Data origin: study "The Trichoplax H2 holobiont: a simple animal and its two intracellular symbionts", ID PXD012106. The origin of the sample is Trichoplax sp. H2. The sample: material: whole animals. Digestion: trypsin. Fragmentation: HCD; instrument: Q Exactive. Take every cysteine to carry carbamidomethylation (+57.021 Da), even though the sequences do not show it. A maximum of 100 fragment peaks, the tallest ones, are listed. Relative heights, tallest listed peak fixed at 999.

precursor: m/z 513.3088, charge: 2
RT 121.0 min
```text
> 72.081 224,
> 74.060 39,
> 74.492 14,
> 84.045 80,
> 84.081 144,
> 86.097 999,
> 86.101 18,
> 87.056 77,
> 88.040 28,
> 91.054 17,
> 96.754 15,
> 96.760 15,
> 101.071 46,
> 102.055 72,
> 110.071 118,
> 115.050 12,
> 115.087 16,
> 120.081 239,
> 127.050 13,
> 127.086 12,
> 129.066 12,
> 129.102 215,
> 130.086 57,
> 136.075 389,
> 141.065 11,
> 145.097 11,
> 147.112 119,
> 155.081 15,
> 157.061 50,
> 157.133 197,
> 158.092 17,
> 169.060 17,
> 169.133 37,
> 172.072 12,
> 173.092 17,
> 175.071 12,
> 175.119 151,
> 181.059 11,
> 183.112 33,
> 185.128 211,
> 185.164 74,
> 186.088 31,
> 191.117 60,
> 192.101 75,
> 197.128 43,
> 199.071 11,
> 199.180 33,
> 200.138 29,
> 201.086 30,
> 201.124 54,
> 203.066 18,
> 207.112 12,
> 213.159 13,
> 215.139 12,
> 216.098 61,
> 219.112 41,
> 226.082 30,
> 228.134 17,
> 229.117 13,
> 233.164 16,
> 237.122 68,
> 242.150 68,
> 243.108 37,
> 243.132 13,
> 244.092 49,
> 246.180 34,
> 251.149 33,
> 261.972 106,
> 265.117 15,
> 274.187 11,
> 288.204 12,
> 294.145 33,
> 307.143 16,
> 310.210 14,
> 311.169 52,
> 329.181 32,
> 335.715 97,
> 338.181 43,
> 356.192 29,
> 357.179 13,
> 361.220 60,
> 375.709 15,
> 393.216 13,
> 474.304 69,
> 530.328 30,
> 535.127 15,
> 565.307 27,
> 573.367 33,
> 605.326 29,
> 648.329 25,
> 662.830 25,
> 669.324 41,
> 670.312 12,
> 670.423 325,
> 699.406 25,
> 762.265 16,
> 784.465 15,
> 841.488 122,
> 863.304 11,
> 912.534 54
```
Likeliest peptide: IAGNPVISVR (99%)
Molecular formula: C45H80N14O13
Precursor mass error: +0.1 ppm
Matched intensity: 51%
Bond coverage: 8 of 9
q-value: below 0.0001
Measured neutral mass: 1024.603 Da
Stretches of unproven order: I1-A2
Peak annotations:
72.081  immonium V
86.097  immonium L/I
87.056  immonium N
101.071  int(AG-CO)
129.066  int(AG)
157.133  a_2
158.092  y_1-NH3
169.133  int(PV-CO)
172.072  int(GN)
175.119  y_1
183.112  int(IS-H2O)
185.128  b_2
185.164  int(VI-CO)
197.128  int(PV)
201.124  int(IS)
213.159  int(VI)
242.150  b_3
243.108  int(AGN)
274.187  y_2
310.210  int(PVI)
311.169  int(NPV)
335.715  y_6++
338.181  b_4-H2O
356.192  b_4
361.220  y_3
474.304  y_4
573.367  y_5
670.423  y_6
784.465  y_7
841.488  y_8